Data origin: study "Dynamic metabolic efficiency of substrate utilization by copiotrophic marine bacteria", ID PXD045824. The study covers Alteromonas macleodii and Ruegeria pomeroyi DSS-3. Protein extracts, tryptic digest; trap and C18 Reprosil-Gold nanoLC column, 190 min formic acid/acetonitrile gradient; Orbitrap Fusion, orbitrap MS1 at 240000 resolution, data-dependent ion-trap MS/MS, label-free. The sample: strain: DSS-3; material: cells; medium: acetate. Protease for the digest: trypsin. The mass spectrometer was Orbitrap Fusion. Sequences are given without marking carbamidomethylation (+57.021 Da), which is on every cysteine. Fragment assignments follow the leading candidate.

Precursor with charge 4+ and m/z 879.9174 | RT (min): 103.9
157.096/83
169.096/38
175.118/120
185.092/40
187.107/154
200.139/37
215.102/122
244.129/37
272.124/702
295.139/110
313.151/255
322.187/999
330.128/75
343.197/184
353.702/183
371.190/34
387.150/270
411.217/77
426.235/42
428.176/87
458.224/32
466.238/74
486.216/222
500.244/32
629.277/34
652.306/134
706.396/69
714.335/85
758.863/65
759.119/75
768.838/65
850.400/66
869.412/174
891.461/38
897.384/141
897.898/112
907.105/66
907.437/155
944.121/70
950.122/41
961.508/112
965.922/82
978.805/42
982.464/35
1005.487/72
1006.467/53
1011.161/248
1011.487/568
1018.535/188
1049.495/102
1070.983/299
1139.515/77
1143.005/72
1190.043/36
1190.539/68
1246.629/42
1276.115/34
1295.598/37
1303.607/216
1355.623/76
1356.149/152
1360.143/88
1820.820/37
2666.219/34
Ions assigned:
y2	322.187
b3	272.124
y28 3+ isotope	1011.487
y19 2+	1070.983
int GDVD	387.150
int PSQ	313.151
y28 3+	1011.161
b5	486.216
y24 2+	1303.607
a4	343.197
y5 2+	353.702
y24 3+	869.412
y25 3+ isotope	907.437
int DV-CO	187.107
y16 2+	897.384
b7-H2O	652.306
int DV	215.102
y1	175.118
int PSQ-H2O	295.139
y29 3+	1049.495
y25 2+	1360.143
int DPSQ	428.176
y19 3+	714.335
b2	157.096
y17 2+	965.922
y20 2+	1139.515
y6 2+	411.217
int DVD	330.128
y5	706.396
y21 2+ isotope	1190.539
y23 3+	850.400
y25 3+	907.105
y13 2+	768.838
y27 3+	978.805
int PSQI	426.235
int PS	185.092
a3	244.129
y21 2+	1190.043
b20-NH3 2+	982.464
b4	371.190
int DDIR	500.244
a5	458.224
Proposed sequence: VGDVDPSQIGGLTHPLHGAEGGNGEWDDIRDFR, confident
Modifications: none
Molecular formula: C151H226N46O52
Precursor mass error: -1.4 ppm
Explained intensity: 82%
Cleavages seen: 18 of 32
Species: Ruegeria pomeroyi
Observed mass: 3515.640 Da
Residues the ladder does not order: V1-G2, S7-Q8, G11-L12, P15-L16, G18-E20, G21-D27, I29-D31